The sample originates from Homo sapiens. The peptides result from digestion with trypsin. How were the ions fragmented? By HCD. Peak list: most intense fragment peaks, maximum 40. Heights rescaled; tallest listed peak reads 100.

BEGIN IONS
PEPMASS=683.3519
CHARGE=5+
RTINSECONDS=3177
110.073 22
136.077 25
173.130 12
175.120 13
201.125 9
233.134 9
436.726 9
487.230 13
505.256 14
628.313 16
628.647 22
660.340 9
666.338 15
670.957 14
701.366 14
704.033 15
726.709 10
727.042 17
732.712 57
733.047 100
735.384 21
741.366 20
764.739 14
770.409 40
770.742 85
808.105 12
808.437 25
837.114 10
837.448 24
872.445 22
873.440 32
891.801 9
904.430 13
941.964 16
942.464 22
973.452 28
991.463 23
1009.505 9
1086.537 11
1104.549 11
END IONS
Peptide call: M[Oxidation]LLHTEYSLLSLLHTQDGVVHHHGLFQDR [good]
Calculated monoisotopic mass: 3411.7146 Da | Precursor mass error: +2.5 ppm | Source protein: Serine/threonine-protein kinase 40 (STK40, Q8N2I9) | Residues: 88-116 | Species: Homo sapiens
Interpreted peaks:
mz,ion
733.047,y19+++ iso1
770.742,y20+++ iso1
732.712,y19+++
770.409,y20+++
873.440,y15++
973.452,b8-H2O
136.077,Imm-Y
808.437,y21+++ iso1
837.448,y22+++ iso1
991.463,b8
872.445,y7
942.464,y16++ iso1
628.647,y16+++ iso1
110.073,Imm-H
735.384,y6
741.366,b6
628.313,y16+++
941.964,y16++
505.256,y8++
701.366,y12++
904.430,b7
175.120,y1
487.230,b8-H2O++
173.130,internal-SL-CO
808.105,y21+++
1086.537,b9-H2O
1104.549,b9
837.114,y22+++
233.134,a2
436.726,y7++
1009.505,y8
201.125,internal-SL